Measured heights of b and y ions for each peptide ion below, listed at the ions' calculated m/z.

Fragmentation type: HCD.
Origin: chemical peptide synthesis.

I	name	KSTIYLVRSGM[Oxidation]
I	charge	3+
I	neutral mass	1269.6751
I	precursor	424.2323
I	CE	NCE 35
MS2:
(166.053 554) <y1>,
(216.134 101) <b2>,
(223.075 63) <y2>,
(283.142 21) <y5 2+>,
(310.107 52) <y3>,
(317.182 97) <b3>,
(339.684 19) <y6 2+>,
(353.710 20) <b6 2+>,
(430.266 483) <b4>,
(466.208 321) <y4>,
(481.295 37) <b8 2+>,
(565.276 999) <y5>,
(571.797 50) <y10 2+>,
(593.329 287) <b5>,
(678.360 512) <y6>,
(706.413 70) <b6>,
(841.424 66) <y7>

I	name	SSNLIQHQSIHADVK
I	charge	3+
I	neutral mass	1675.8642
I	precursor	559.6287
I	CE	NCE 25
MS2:
(147.113 69) <y1>,
(175.071 76) <b2>,
(246.181 508) <y2>,
(285.156 33) <y5 2+>,
(289.114 86) <b3>,
(361.208 14) <y3>,
(402.198 125) <b4>,
(432.245 25) <y4>,
(449.243 9) <y8 2+>,
(454.733 9) <b8 2+>,
(498.249 16) <b9 2+>,
(515.282 32) <b5>,
(517.773 136) <y9 2+>,
(569.304 79) <y5>,
(581.802 114) <y10 2+>,
(623.320 43) <b11 2+>,
(638.344 549) <y11 2+>,
(643.341 57) <b6>,
(682.388 12) <y6>,
(694.886 275) <y12 2+>,
(716.352 999) <b13 2+>,
(751.907 500) <y13 2+>,
(765.887 57) <b14 2+>,
(769.420 32) <y7>,
(795.423 85) <y14 2+>,
(897.479 11) <y8>

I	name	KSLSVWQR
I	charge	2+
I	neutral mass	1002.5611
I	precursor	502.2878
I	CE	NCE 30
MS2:
(175.119 169) <y1>,
(216.134 93) <b2>,
(303.178 36) <y2>,
(329.218 45) <b3>,
(416.250 15) <b4>,
(489.257 202) <y3>,
(515.319 48) <b5>,
(588.325 140) <y4>,
(675.357 458) <y5>,
(701.398 21) <b6>,
(788.441 453) <y6>,
(829.457 18) <b7>,
(875.473 999) <y7>

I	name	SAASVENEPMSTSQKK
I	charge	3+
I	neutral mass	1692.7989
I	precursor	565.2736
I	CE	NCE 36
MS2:
(147.113 58) <y1>,
(159.076 720) <b2>,
(230.114 145) <b3>,
(275.208 83) <y2>,
(317.146 55) <b4>,
(453.739 179) <y8 2+>,
(490.298 110) <y4>,
(575.282 46) <y10 2+>,
(591.346 83) <y5>,
(639.803 77) <y11 2+>,
(678.378 264) <y6>,
(689.338 38) <y12 2+>,
(732.854 39) <y13 2+>,
(768.372 19) <y14 2+>,
(788.342 11) <b8>,
(809.419 144) <y7>,
(906.471 999) <y8>,
(1035.514 95) <y9>,
(1149.557 167) <y10>,
(1278.599 94) <y11>

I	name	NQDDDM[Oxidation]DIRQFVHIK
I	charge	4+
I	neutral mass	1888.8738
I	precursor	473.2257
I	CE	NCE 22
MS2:
(147.113 95) <y1>,
(215.136 48) <y5 3+>,
(243.109 260) <b2>,
(260.197 40) <y2>,
(347.550 313) <y8 3+>,
(386.229 34) <y6 2+>,
(397.256 50) <y3>,
(434.904 147) <y10 3+>,
(464.280 139) <y7 2+>,
(511.589 532) <y12 3+>,
(520.822 230) <y8 2+>,
(549.931 999) <y13 3+>,
(578.335 274) <y9 2+>,
(588.190 42) <b5>,
(592.618 102) <y14 3+>,
(651.853 161) <y10 2+>,
(709.366 145) <y11 2+>

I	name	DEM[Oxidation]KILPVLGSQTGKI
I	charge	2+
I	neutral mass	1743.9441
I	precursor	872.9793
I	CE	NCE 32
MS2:
(132.102 10) <y1>,
(245.077 343) <b2>,
(260.197 202) <y2>,
(317.218 228) <y3>,
(392.112 696) <b3>,
(418.266 226) <y4>,
(471.752 10) <b8 2+>,
(520.207 395) <b4>,
(546.325 88) <y5>,
(633.291 674) <b5>,
(677.427 57) <y13 2+>,
(690.378 369) <y7>,
(746.375 421) <b6>,
(750.945 38) <y14 2+>,
(803.462 271) <y8>,
(815.466 19) <y15 2+>,
(843.428 12) <b7>,
(902.531 51) <y9>,
(942.496 63) <b8>,
(999.583 999) <y10>,
(1055.581 39) <b9>,
(1112.667 409) <y11>,
(1225.751 82) <y12>

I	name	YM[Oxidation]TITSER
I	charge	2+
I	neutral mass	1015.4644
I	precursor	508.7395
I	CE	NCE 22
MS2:
(175.119 28) <y1>,
(304.162 14) <y2>,
(311.106 545) <b2>,
(353.690 4) <y6 2+>,
(391.194 68) <y3>,
(412.154 116) <b3>,
(427.208 98) <y7 2+>,
(492.241 297) <y4>,
(525.238 51) <b4>,
(605.325 173) <y5>,
(626.285 14) <b5>,
(706.373 999) <y6>,
(842.360 6) <b7>,
(853.408 67) <y7>